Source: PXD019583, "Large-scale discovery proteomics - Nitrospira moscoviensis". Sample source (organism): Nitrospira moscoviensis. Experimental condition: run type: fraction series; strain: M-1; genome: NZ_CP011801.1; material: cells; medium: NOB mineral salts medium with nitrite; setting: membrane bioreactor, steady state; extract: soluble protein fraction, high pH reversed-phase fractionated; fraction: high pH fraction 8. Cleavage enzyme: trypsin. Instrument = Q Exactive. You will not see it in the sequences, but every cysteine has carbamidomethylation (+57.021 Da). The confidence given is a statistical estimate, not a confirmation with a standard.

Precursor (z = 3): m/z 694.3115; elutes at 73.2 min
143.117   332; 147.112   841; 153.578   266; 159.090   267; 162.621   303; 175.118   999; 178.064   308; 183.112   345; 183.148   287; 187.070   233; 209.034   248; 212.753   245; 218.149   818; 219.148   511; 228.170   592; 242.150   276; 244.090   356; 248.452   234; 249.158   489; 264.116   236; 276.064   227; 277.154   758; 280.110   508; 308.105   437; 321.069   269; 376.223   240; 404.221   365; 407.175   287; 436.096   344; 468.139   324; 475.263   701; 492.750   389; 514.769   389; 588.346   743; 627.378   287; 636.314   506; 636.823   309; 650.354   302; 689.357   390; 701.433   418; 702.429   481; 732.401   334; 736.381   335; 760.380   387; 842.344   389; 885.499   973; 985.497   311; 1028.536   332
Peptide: GADCCFVSSLHDGMNLVAK
Certainty: 90%
Modifications: only the fixed ones | Formula: C86H137N25O29S3 | Mass error: -2.4 ppm | Explained intensity: 16% | Backbone bonds with an ion: 6 of 18 | From protein: Alpha,alpha-trehalose-phosphate synthase (UDP-forming) (NITMOv2_2494, A0A0K2GE99) | Neutral mass: 2079.913 Da | Order not fixed by the main ion series: G1-D3, C4-V7, S8-L10, H11-D12, G13-V17
Explained peaks:
ion	m/z
y1	147.112
y2	218.149
y12(2+)	636.314
y9(2+)	492.750
b3	244.090
y7	732.401